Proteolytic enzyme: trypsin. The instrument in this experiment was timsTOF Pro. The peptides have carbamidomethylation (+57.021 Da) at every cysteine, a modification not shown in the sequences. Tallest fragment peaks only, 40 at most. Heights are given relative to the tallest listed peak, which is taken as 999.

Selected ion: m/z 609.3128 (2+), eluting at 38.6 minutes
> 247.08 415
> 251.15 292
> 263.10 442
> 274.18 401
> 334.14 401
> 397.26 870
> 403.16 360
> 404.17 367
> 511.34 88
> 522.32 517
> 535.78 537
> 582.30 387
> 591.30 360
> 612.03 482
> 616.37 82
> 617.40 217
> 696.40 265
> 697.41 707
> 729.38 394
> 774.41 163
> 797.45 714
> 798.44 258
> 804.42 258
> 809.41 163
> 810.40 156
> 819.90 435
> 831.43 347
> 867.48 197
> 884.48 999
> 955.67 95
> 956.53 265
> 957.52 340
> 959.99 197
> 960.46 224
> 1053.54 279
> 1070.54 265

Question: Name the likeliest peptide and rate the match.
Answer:
#1 FDASTGEIHLK (firm)

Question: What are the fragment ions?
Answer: 263.10: b2; 334.14: b3; 397.26: y3; 403.16: b4-H2O; 535.78: y10^2+; 696.40: y6; 797.45: y7; 884.48: y8; 1070.54: y10

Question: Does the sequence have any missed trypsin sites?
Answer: None were missed.